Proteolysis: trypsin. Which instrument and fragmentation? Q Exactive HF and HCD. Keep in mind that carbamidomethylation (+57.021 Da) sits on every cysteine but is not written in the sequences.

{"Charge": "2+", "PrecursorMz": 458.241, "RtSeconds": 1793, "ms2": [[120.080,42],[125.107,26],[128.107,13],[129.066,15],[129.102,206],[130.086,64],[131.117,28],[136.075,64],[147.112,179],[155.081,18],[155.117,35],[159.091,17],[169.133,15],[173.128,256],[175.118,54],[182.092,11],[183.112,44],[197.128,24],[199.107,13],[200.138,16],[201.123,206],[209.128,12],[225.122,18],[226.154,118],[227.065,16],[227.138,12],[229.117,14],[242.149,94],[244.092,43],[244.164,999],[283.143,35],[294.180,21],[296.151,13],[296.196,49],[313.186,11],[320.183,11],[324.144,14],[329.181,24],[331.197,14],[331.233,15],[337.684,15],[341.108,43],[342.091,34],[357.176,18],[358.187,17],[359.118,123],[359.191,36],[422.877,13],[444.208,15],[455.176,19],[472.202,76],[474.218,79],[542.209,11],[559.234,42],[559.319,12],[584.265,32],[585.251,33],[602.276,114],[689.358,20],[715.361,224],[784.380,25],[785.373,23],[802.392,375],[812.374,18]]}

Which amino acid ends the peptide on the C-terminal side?
K = lysine.

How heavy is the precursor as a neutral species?
Computed: 914.467 Da. Method: (m/z − 1.00728) × 2.

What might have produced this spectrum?
LSLQDDPK (prob. 0.99)

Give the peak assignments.
y1-H2O at 129.102; y1-NH3 at 130.086; y1 at 147.112; a2 at 173.128; b2-H2O at 183.112; b2 at 201.123; y2-H2O at 226.154; y2-NH3 at 227.138; int LQ at 242.149; int QD at 244.092; y2 at 244.164; b3-H2O at 296.196; int SLQ at 329.181; int LQD at 357.176; y6²⁺ at 358.187; int QDD at 359.118; y3 at 359.191; int SLQD at 444.208; int LQDD at 472.202; y4 at 474.218; y5-H2O at 584.265; y5-NH3 at 585.251; y5 at 602.276; y6 at 715.361; y7-H2O at 784.380; y7 at 802.392

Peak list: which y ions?
y1, y2, y3, y4, y5, y6 and y7.